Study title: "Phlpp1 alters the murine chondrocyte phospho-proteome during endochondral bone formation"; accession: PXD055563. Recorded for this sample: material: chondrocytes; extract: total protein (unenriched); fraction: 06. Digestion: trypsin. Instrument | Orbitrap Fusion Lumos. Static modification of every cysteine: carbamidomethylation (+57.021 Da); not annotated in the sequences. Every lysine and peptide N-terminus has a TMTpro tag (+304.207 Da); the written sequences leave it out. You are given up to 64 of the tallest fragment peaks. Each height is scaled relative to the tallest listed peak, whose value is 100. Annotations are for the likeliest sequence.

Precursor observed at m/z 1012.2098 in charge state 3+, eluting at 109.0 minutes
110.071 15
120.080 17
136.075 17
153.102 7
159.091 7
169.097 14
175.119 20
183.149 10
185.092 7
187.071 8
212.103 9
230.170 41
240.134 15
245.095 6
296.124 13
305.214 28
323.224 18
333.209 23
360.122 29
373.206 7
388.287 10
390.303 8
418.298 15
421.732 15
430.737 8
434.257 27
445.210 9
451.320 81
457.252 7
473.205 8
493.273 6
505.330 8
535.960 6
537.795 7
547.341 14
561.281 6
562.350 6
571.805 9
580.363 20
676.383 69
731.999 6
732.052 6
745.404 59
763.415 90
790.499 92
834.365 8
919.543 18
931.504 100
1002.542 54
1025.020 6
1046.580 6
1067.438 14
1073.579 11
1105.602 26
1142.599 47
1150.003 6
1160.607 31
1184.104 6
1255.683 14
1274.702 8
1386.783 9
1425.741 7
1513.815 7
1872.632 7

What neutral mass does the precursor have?
First m/z − 1.00728, then × 3: 3033.608 Da.

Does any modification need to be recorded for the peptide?
Yes, it carries oxidation on M14.

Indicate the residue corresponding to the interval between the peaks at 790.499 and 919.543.
The residue mass of glutamate (E) is 129.043, which matches the gap of 129.044.

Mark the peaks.
ion	m/z
y1 +K	451.320
y2 +E	580.363
y4 +PL	790.499
y5 +E	919.543
y7 +GE	1105.602
b1 +E	434.257
b2 +L	547.341
b3 +E	676.383
b4 +S	763.415
b6 +PA	931.504
b7 +A	1002.542
b8 +A	1073.579
b9 +S	1160.607
b11 +LL	1386.783
y2-H2O	562.350
y11-CH4SO	1513.815
b4-H2O	745.404
b9-H2O	1142.599
b10-H2O	1255.683
internal PA	169.097
internal SP	185.092
internal GE	187.071
internal PAA	240.134
internal PM[Oxidation]	245.095
internal PM[Oxidation]D	360.122
internal PM[Oxidation]DL	473.205
cleaved tag	305.214

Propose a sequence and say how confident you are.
{"ELESPAAASLLAPM[Oxidation]DLGEEPLEK": "99%"}

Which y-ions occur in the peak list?
y1, y2, y4, y5 and y7.